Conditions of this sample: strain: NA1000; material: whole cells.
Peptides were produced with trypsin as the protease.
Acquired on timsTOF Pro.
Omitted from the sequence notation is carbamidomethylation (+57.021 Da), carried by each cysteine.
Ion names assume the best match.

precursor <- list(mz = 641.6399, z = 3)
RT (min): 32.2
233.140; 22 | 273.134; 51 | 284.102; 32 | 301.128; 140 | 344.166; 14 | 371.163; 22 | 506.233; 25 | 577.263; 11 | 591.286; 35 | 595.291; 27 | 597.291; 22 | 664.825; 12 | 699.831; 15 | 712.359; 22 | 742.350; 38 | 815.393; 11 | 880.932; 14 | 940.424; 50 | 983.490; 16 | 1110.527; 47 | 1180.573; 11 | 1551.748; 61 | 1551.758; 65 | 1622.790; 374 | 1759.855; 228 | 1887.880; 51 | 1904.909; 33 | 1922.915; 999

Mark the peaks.
m/z 742.350: y6
m/z 983.490: y9 +AVA
m/z 1551.758: y14
m/z 1622.790: y15 +A
m/z 1759.855: y16 +H
m/z 301.128: b2 +YH
m/z 940.424: b8
m/z 506.233: b9^2 +A
m/z 1110.527: b10 +V
m/z 591.286: b11^2 +A
m/z 664.825: b12^2 +F
m/z 699.831: b13-17^2
m/z 273.134: a2
m/z 344.166: a3
m/z 1922.915: prec

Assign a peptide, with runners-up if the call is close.
YHAEARPDAVAFSFEGR
Conf.: almost certain
Alternative assignments: none found

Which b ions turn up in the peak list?
b2, b8, b9, b10, b11 and b12.

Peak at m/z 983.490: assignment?
That's y9 at m/z 983.490, in other words the last 9 residues (AVAFSFEGR), charge 1+.

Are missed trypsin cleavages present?
There are none.